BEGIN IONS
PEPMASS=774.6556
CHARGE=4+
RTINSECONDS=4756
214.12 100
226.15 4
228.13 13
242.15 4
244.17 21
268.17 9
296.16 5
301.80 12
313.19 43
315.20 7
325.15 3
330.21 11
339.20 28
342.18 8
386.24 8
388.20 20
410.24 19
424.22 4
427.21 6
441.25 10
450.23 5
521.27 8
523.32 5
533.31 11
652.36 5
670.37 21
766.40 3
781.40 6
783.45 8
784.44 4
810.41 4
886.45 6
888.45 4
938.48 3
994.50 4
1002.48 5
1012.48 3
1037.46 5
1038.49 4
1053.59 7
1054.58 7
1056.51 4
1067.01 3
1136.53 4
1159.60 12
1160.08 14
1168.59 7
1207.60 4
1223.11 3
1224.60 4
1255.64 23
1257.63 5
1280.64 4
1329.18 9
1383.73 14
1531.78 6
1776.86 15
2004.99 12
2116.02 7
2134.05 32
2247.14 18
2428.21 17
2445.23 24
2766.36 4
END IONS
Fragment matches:
214.12	b_2
226.15	y_2-H2O
228.13	VQ internal
242.15	IQ internal
244.17	y_2
296.16	b_3-NH3
313.19	b_3
315.20	y_3
339.20	QPI internal
342.18	NVQ internal
386.24	y_4
410.24	PIQA internal
424.22	b_4-NH3
427.21	HFAA internal
441.25	b_4
521.27	b_5-NH3
523.32	PIQAI internal
533.31	y_5
652.36	PIQAIE internal
670.37	y_6
783.45	y_7
888.45	y_16++
1002.48	y_18++
1053.59	y_10
1067.01	y_19++
1168.59	y_11
1223.11	y_22++
1255.64	y_12
1383.73	y_13
2116.02	y_19-NH3
2428.21	y_22-NH3
2445.23	y_22
2766.36	y_25-NH3
Likeliest peptide: VNVQPIQAIEEVNMFKSDGNVIHFAAPK (99%)
PTMs: none; Chemical formula: C139H219N37O41S; Explained intensity: 64%; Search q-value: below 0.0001; Source protein: Nascent polypeptide-associated complex subunit beta (SMACR_02877, A0A8S8ZTW5); Residues: 53-80

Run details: The sample was sourced from Sordaria macrospora. Experimental condition: strain: R19027 (wild type); genotype: wild type; genome: PRJNA391581; material: mycelium; time: 7 days; medium: BMM liquid medium; method: trypsin digestion, pH 8. Digestion of the proteins employed trypsin.